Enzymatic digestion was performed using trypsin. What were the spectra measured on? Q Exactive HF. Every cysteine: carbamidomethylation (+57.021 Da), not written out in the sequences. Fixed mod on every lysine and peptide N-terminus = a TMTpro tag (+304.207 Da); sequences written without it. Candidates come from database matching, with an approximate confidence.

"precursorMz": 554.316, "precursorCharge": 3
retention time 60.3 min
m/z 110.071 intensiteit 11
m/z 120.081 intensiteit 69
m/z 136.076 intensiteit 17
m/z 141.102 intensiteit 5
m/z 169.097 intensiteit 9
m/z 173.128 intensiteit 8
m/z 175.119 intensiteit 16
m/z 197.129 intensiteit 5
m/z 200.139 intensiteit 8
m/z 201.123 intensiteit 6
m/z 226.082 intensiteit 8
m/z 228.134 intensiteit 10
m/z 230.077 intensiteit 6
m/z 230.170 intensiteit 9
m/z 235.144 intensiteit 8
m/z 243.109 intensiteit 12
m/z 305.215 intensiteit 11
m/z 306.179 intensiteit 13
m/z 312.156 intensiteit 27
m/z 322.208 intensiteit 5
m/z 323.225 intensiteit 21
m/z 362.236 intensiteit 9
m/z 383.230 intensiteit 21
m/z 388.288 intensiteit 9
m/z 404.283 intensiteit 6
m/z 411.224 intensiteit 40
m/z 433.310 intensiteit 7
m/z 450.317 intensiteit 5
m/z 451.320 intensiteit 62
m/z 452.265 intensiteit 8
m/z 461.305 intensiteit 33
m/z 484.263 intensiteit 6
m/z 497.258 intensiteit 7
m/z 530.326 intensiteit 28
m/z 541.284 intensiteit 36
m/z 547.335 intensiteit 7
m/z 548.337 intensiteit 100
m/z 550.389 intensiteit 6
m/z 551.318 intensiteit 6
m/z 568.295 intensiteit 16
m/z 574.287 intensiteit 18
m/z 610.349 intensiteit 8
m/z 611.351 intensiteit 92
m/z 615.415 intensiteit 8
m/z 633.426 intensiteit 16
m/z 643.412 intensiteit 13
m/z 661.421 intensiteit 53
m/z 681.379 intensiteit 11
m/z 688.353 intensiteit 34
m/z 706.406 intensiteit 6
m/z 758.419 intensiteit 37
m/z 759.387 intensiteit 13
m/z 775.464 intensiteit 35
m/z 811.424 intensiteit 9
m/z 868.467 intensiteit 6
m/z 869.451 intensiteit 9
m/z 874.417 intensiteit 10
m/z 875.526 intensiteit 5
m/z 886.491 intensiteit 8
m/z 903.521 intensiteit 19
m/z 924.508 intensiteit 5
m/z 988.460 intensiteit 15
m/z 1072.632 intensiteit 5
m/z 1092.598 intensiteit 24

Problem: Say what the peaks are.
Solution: b3 = 548.337 | y2 = 611.351 | immonium F = 120.081 | y1 = 451.320 | b4 = 661.421 | y3 = 758.419 | b5 = 775.464 | b2 = 461.305 | b3-H2O = 530.326 | b6 = 903.521 | a4 = 633.426 | y2 2+ = 306.179 | b4-H2O = 643.412 | int(NQ) = 243.109 | tag ion = 305.215 | int(IN) = 228.134 | y4-NH3 = 869.451 | b1 = 362.236 | int(IN-CO) = 200.139 | int(SI-CO) = 173.128 | a2 = 433.310 | int(SI) = 201.123 | y4-H2O = 868.467 | a6 = 875.526

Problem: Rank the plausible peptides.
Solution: GVSINQFCK, 0.99

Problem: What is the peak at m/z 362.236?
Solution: Peak at m/z 362.236, assigned b1: the first residue (G), charge 1+.